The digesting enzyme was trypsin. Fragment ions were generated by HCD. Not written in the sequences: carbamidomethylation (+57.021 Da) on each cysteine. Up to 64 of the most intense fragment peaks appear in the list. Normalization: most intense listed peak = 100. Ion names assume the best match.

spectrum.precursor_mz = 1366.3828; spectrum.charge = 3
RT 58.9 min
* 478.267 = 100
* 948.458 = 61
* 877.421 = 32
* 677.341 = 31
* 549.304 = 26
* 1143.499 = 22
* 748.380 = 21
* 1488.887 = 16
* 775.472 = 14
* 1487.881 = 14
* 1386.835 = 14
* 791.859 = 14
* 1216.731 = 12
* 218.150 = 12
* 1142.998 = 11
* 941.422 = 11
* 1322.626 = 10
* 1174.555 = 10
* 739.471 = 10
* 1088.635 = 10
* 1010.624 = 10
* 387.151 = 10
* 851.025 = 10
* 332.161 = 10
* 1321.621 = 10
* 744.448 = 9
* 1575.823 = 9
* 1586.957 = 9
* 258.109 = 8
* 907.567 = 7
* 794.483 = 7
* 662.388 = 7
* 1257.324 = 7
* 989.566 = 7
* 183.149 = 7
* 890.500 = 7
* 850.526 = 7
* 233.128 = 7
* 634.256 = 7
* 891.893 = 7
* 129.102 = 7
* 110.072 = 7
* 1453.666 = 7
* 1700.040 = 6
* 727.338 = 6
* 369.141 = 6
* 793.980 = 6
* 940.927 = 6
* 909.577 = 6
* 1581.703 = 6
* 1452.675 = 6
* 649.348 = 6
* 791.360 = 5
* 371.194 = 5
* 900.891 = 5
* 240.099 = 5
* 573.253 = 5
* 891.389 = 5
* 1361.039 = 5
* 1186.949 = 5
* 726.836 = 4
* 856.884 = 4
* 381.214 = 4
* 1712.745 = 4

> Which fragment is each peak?
ion	m/z
y2	218.150
y3	381.214
y4	478.267
y5	549.304
y6	662.388
y7	775.472
y8	890.500
y9	989.566
y10	1088.635
y11	1216.731
y13	1386.835
y14	1487.881
y14++	744.448
y15	1586.957
y15++	793.980
y16	1700.040
y16++	850.526
b6	677.341
b7	748.380
b8	877.421
b9	948.458
b11	1174.555
b12	1321.621
b13	1452.675
b13++	726.836
b14	1581.703
b14++	791.360
b15	1712.745
b15++	856.884
b20++	1142.998
y1-H2O	129.102
b16-H2O++	891.389
b17-H2O++	940.927
b17-NH3++	941.422
a6	649.348
internal EQ-H2O	240.099
internal EQ	258.109
internal APY	332.161
internal EQE-H2O	369.141
internal QEI	371.194
internal EQE	387.151
internal PEFME	634.256
H immonium	110.072
b13++ M+1	727.338
y15++ M+1	794.483
y16++ M+1	851.025
b16-H2O++ M+1	891.893
b20++ M+1	1143.499
b12 M+1	1322.626
b13 M+1	1453.666
y14 M+1	1488.887

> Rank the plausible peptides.
[Gln->pyro-Glu]-QFAPIHAEAPEFMEMSVEQEILVTGIKVVDLLAPYAK
Match confidence: confident, 99%
Not ruled out: -

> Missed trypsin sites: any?
The peptide has 1, after K27.